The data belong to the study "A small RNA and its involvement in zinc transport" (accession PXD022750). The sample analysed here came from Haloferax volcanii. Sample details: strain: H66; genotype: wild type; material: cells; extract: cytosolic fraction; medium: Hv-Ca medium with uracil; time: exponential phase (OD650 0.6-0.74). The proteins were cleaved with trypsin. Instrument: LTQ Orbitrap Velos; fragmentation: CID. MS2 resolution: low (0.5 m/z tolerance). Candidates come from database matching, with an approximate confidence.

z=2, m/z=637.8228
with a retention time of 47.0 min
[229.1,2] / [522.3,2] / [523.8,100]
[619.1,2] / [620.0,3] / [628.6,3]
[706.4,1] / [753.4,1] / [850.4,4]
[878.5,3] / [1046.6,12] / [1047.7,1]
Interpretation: VEPAGDAIEAFR
ID confidence: very likely, 90%
Mods: none | Theoretical neutral mass: 1273.6303 Da | Explained intensity: 92% | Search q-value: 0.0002 | Protein match: Probable cobalt-precorrin-6B C(15)-methyltransferase (decarboxylating) (cbiT, A0A6C0UQV2) | Species: Haloferax volcanii | Order taken from the database: V1-E2, P3-A4, G5-D6, A7-I8, E9-R12
Annotation:
mz,ion
522.3,y4
706.4,y6
878.5,y8
1046.6,y10
523.8,y10(2+)
229.1,b2
753.4,b8
1047.7,y10 M+1